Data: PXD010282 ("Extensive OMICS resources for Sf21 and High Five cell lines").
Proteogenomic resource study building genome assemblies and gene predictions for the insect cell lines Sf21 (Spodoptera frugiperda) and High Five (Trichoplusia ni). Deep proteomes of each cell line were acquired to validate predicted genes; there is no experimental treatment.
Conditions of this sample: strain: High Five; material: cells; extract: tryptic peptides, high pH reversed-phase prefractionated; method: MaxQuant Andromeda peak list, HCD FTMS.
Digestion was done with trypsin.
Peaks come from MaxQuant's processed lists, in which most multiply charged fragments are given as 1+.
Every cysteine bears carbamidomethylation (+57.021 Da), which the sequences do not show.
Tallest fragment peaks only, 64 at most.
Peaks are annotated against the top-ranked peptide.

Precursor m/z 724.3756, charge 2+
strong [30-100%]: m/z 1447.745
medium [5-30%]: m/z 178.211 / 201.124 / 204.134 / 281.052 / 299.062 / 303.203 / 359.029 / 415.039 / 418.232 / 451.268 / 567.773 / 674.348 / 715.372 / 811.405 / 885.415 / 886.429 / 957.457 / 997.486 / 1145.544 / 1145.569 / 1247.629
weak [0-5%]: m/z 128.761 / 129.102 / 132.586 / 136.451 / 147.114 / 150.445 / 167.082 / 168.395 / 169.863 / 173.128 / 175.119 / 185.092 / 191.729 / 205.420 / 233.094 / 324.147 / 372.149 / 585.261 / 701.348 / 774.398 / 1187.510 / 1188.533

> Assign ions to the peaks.
147.114 → y1
204.134 → y2
303.203 → y3
418.232 → y4
674.348 → y7
811.405 → y8
997.486 → y9
567.773 → y10^2+
1247.629 → y11
201.124 → b2
451.268 → b4
774.398 → b6
1145.544 → b10
129.102 → y1-18
173.128 → a2
715.372 → prec-18^2+
1447.745 → prec
372.149 → AGQD internal

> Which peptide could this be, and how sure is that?
* SLIHWHAGQDVGK - high, 99%

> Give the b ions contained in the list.
b2, b4, b6 and b10.

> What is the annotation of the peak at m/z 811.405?
m/z 811.405 is labelled y8, which refers to the last 8 residues (HAGQDVGK), charge 1+.

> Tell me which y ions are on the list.
y1, y2, y3, y4, y7, y8, y9, y10 and y11.